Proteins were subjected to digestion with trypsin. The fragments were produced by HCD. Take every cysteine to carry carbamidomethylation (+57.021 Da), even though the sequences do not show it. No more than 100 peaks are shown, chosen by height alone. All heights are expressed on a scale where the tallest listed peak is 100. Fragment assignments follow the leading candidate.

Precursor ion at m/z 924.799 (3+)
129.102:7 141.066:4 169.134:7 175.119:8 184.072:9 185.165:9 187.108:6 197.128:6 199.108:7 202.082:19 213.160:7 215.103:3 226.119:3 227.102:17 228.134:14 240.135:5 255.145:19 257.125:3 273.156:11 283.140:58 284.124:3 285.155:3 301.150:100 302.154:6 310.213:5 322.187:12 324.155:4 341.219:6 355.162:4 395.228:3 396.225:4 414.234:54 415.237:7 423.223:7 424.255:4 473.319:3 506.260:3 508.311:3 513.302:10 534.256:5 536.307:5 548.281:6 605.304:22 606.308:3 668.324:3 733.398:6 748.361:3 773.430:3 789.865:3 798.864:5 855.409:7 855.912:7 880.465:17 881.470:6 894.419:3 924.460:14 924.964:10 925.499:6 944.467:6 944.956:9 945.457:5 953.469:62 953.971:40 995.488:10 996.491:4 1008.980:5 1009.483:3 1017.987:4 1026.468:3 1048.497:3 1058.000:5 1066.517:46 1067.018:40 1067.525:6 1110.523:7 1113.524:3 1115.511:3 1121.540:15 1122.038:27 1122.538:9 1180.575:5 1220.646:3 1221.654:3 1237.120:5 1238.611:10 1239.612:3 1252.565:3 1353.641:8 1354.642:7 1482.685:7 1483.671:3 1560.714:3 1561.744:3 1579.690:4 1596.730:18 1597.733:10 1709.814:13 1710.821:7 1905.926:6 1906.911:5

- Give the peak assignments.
  169.13 [int(PV-28)], 175.12 [y1], 184.07 [b2-18], 185.17 [int(VI-28)], 197.13 [int(PV)], 199.11 [int(PE-28)], 202.08 [b2], 213.16 [int(VI)], 226.12 [y3^2], 227.10 [int(PE)], 228.13 [int(VQ)], 273.16 [a3], 283.14 [b3-18], 284.12 [int(GPE)], 301.15 [b3], 302.15 [b3 13C], 310.21 [int(PVL)], 322.19 [y2], 324.16 [int(PEP)], 341.22 [int(IVQ)], 355.16 [int(QPE)], 396.23 [b4-18], 414.23 [b4], 415.24 [b4 13C], 423.22 [int(PEPV)], 424.26 [int(PVLN)], 513.30 [b5], 536.31 [int(PEPVL)], 548.28 [y4], 605.30 [y5], 606.31 [y5 13C], 668.32 [y11-18^2], 733.40 [y6], 789.87 [y13-18^2], 798.86 [y13^2], 855.41 [y14^2], 855.91 [y14^2 13C], 880.47 [y7], 881.47 [y7 13C], 944.47 [y16-18^2], 944.96 [y16-17^2], 945.46 [y16-17^2 13C], 953.47 [y16^2], 953.97 [y16^2 13C], 995.49 [y8], 996.49 [y8 13C], 1008.98 [y17-18^2], 1009.48 [y17-18^2 13C], 1017.99 [y17^2], 1058.00 [y18-17^2], 1066.52 [y18^2], 1067.02 [y18^2 13C], 1067.53 [y18^2 13C2], 1110.52 [y9], 1121.54 [y19-18^2], 1122.04 [y19-17^2], 1122.54 [y19-17^2 13C], 1238.61 [y10], 1239.61 [y10 13C], 1353.64 [y11], 1354.64 [y11 13C], 1482.69 [y12], 1579.69 [y13-17], 1596.73 [y13], 1597.73 [y13 13C], 1709.81 [y14], 1710.82 [y14 13C], 1905.93 [y16]

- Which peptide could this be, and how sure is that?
  [Carbamyl]-GTVIVQPEPVLNEDKDDFKGPEFR
Estimated confidence: 99%

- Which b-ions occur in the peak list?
  b2, b3, b4 and b5.